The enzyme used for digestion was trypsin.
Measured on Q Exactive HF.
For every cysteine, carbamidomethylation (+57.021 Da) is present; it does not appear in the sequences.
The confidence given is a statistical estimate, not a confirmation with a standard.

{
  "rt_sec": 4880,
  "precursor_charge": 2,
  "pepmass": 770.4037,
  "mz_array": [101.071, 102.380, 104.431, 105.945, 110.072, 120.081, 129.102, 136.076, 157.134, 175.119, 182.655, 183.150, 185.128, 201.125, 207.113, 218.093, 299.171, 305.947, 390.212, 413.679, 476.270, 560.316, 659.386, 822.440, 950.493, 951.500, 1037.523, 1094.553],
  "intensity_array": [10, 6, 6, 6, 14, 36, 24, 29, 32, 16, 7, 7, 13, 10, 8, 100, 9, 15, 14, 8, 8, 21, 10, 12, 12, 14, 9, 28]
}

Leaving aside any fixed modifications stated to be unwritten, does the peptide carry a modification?
None to report.

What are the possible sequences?
ALGGFGSGAYVGLGASR
Confidence: near certain

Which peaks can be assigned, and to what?
120.081 = Imm-F; 136.076 = Imm-Y; 157.134 = a2; 175.119 = y1; 185.128 = b2; 299.171 = b4; 390.212 = y4; 560.316 = y6; 659.386 = y7; 822.440 = y8; 950.493 = y10; 951.500 = y10 isotope; 1037.523 = b12; 1094.553 = y12

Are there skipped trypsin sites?
It has none.